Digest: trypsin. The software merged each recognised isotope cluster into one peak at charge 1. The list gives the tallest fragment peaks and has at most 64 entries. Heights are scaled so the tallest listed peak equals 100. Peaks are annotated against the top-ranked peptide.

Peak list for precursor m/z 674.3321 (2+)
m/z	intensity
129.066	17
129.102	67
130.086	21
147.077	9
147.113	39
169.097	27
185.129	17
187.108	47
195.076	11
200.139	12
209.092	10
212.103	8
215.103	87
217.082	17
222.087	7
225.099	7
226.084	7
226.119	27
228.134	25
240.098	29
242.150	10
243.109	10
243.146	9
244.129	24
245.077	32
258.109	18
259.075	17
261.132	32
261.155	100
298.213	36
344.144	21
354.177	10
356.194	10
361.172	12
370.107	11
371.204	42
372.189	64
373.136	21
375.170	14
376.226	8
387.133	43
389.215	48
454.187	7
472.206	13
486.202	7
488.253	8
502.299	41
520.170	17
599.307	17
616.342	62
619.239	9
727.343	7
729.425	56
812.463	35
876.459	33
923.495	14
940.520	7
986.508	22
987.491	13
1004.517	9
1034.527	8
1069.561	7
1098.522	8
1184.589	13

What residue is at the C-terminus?
K, lysine.

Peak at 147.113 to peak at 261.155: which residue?
The residue mass of asparagine (N) is 114.043, which matches the gap of 114.042.

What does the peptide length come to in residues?
11 amino acid residues.

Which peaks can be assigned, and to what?
129.102 y1-H2O | 130.086 y1-NH3 | 147.113 y1 | 187.108 a2 | 200.139 int(LN-CO) | 215.103 b2 | 217.082 int(DE-CO) | 228.134 int(LN) | 240.098 int(EQ-H2O) | 242.150 int(IQ) | 243.109 int(QN) | 243.146 y2-H2O | 244.129 y2-NH3 | 245.077 int(DE) | 258.109 int(EQ) | 261.155 y2 | 344.144 b3 | 356.194 int(NIQ) | 371.204 y3-H2O | 372.189 y3-NH3 | 373.136 int(DEQ) | 375.170 int(M[Oxidation]LN) | 389.215 y3 | 472.206 b4 | 488.253 int(M[Oxidation]LNI) | 502.299 y4 | 520.170 int(DEQM[Oxidation]) | 616.342 y5 | 619.239 b5 | 729.425 y6 | 812.463 y7-CH4SO | 876.459 y7 | 940.520 y8-CH4SO | 987.491 y8-NH3 | 1004.517 y8 | 1069.561 y9-CH4SO | 1184.589 y10-CH4SO

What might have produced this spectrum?
VDEQM[Oxidation]LNIQNK (confident, 99%)